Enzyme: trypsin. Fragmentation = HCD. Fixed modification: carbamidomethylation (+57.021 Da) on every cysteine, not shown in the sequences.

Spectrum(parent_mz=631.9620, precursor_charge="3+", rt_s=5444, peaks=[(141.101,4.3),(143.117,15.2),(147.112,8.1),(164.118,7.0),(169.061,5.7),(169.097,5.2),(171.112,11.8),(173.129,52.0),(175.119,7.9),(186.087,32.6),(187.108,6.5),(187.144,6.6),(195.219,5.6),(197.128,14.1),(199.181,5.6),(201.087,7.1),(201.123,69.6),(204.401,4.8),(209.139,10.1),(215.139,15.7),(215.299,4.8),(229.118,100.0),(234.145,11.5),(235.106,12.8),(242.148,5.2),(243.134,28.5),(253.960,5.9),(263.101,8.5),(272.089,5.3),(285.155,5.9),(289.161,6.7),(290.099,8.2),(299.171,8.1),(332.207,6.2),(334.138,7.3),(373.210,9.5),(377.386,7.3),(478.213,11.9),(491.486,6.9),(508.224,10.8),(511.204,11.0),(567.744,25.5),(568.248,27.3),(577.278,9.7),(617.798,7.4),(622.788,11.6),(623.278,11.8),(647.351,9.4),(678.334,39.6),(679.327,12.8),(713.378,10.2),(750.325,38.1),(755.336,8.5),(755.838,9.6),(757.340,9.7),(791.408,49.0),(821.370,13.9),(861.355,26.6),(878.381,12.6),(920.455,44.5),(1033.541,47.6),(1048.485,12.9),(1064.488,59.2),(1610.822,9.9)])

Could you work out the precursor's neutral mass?
1892.864 Da [(m/z − 1.00728) × 3].

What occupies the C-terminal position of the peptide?
That is lysine (K).

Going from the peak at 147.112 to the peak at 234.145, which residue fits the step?
The residue mass of serine (S) is 87.032, which matches the gap of 87.033.

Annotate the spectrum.
147.112 [y1 +K] | 234.145 [y2 +S] | 508.224 [y4 +CN] | 750.325 [y6 +NQ] | 878.381 [y7 +Q] | 1048.485 [y9 +GI] | 186.087 [b2 +GQ] | 285.155 [b3 +V] | 861.355 [y7-NH3] | 169.061 [b2-NH3]

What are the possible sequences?
GQVDFAEVGIQNQCNSK, probability 99%

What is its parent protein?
Formimidoylglutamase (hutG, Q6MM35, Bdellovibrio bacteriovorus), residues 183 to 199.